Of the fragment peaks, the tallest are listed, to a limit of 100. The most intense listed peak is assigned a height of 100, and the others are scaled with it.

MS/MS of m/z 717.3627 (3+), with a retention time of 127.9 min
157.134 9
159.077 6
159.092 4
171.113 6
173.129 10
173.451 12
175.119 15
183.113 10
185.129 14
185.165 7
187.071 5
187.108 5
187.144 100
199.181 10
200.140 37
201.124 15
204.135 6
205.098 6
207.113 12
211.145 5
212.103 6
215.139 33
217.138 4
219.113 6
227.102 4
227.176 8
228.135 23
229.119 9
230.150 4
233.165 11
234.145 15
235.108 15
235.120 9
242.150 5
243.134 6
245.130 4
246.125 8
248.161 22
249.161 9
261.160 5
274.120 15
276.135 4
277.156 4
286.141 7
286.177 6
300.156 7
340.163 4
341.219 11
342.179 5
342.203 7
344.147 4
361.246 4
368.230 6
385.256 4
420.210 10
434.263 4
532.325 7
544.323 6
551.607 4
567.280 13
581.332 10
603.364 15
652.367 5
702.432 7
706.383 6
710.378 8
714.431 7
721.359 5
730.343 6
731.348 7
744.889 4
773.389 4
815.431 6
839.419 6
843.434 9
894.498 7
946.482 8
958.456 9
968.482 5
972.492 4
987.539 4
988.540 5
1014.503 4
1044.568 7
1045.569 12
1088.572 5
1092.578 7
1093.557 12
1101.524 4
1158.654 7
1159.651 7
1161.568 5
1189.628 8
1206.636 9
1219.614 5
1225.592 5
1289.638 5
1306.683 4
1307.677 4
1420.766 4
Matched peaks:
248.161: y2
361.246: y3
581.332: y5
710.378: y6
894.498: y8
1088.572: y9
1189.628: y10
744.889: y13^2
968.482: y18^2
215.139: b2
286.177: b3
230.150: y2-H2O
187.144: a2
300.156: int(DAL)
Candidates, best first:
* TIASTGMDALTH[+57.0215]AIEGYITK, probable
Mods: carbamidomethylation on H12
Elemental formula: C93H152N24O32S
Error: -2.9 ppm
Share of listed intensity explained: 25%
Bond coverage: 10 of 19
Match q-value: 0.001
From protein: Alcohol dehydrogenase, iron-dependent (HMPREF0397_0443, D5RB58)
Location: 187-206
Protein's organism: Fusobacterium nucleatum
Residues whose order the peaks leave open: T1-I2, S4-M7, D8-L10, A13-I14, G16-Y17, T19-K20

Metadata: Source organism: Fusobacterium nucleatum subsp. nucleatum ATCC 23726. Conditions of this sample: strain: ATCC 23726; material: cells; genome: NZ_CP028109.1. Enzyme used for proteolysis: trypsin. The spectra come from Orbitrap Fusion, and fragmentation was by HCD.